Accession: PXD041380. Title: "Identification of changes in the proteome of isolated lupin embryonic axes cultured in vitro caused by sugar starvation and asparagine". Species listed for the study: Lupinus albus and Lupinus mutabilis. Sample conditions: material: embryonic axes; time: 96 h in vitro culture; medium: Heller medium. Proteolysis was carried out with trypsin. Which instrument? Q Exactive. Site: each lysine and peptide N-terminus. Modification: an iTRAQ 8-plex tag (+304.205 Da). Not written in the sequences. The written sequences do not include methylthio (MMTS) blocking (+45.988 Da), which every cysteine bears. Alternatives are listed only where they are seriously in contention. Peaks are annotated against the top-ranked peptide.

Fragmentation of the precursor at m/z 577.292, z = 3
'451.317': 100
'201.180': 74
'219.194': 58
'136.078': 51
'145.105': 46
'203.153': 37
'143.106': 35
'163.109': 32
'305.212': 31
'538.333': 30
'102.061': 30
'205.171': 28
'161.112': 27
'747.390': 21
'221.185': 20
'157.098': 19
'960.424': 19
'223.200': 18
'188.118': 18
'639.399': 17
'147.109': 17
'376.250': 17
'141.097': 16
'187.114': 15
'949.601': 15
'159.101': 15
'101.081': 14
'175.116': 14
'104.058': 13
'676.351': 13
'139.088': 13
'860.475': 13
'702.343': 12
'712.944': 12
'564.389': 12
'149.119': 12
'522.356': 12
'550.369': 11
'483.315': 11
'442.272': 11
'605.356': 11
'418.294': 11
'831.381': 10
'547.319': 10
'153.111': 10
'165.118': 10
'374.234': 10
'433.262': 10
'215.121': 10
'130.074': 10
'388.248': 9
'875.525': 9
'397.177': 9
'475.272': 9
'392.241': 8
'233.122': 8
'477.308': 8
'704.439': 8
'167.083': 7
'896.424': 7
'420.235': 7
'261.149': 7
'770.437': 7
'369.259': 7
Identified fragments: 136.078 imm Y | 305.212 tag ion | 392.241 b1 | 451.317 y1 | 639.399 y3 | 702.343 b3 | 770.437 y4 | 831.381 b4 | 896.424 b5-CH4SO | 960.424 b5
Interpretation: SM(ox)YEEMTSK - secure, 99%
Modified residues: oxidation on M2
Share of listed intensity explained: 22%
Bond coverage: 6 of 8
Neutral mass: 1728.854 Da
Order taken from the database: M2-Y3, T7-S8